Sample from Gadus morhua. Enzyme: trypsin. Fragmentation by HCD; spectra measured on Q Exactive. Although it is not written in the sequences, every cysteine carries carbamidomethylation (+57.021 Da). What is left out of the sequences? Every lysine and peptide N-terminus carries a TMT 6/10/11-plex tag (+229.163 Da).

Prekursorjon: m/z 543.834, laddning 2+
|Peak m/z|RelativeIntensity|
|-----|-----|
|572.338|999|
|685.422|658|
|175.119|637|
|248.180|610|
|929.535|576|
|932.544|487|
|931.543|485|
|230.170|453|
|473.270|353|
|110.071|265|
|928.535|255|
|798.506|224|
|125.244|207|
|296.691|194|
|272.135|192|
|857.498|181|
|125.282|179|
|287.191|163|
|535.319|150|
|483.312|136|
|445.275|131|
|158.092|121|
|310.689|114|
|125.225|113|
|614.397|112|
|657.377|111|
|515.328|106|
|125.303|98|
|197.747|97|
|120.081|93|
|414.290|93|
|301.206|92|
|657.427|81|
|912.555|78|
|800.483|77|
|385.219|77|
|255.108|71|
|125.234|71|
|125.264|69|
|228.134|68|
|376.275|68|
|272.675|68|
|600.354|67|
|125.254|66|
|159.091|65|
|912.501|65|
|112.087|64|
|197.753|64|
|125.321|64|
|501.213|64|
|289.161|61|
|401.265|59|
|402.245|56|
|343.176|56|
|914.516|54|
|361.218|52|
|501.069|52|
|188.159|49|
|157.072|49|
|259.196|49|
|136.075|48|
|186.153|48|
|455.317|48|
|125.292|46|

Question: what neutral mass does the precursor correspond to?
1085.653 Da, where the mass equals 2 times (m/z − 1.00728).

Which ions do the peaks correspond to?
112.087: Imm-R-NH3 | 158.092: y1-NH3 | 159.091: Imm-W | 175.119: y1 | 228.134: LN internal | 230.170: cleaved tag | 259.196: a1 | 272.135: y2-NH3 | 287.191: b1 | 289.161: y2 | 385.219: y3-NH3 | 402.245: y3 | 445.275: a2 | 473.270: b2 | 515.328: y4 | 535.319: p-NH3(2+) | 572.338: b3 | 614.397: y5 | 657.427: a4 | 685.422: b4 | 798.506: b5 | 800.483: y6 | 912.555: b6

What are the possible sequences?
GWVILNR
Confidence: 99%

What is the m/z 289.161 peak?
The ion y2 gives the peak at m/z 289.161; it corresponds to the last 2 residues (NR), charge 1+.

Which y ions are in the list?
y1, y2, y3, y4, y5 and y6.

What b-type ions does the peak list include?
b1, b2, b3, b4, b5 and b6.

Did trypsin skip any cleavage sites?
It has none.